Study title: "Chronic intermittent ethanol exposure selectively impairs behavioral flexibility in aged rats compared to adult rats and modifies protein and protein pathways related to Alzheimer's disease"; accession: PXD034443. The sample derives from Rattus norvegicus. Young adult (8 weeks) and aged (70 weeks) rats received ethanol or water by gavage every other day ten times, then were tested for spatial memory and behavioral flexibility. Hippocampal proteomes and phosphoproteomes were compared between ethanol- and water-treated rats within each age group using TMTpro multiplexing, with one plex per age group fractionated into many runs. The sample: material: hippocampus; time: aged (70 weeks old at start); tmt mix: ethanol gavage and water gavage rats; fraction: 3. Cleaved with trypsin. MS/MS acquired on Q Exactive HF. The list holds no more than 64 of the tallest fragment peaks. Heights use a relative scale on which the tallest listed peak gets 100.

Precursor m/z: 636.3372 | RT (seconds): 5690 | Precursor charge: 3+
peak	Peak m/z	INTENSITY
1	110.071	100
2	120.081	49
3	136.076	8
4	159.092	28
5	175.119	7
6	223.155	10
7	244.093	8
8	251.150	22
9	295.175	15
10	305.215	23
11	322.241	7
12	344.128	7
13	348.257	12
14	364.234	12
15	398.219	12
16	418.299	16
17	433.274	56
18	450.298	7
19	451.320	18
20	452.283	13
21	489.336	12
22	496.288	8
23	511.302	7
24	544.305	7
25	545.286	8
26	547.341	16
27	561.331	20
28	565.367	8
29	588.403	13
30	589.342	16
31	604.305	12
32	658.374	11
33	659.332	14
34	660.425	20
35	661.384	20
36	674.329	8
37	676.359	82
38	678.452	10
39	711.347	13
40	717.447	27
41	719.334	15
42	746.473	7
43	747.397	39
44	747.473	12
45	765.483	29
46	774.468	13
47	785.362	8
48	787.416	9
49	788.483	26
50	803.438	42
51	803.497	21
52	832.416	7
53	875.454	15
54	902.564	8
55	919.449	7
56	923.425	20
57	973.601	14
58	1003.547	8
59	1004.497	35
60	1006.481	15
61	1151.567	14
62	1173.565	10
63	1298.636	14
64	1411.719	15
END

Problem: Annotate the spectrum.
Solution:
- y4, 496.288
- b1, 433.274
- b2, 561.331
- b3, 676.359
- b4, 747.397
- b5, 875.454
- b6, 1004.497
- b7, 1151.567
- b8, 1298.636
- b9, 1411.719
- b2-NH3, 544.305
- b3-NH3, 659.332
- internal LH-CO, 223.155
- internal QD, 244.093
- internal LH, 251.150
- internal LHL, 364.234
- internal FLH, 398.219
- internal FLHL, 511.302
- internal FFLH, 545.286
- Imm-H, 110.071
- Imm-F, 120.081
- tag ion, 305.215

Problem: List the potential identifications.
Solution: (tmtpro)-QQDAQEFFLHLIN [99%]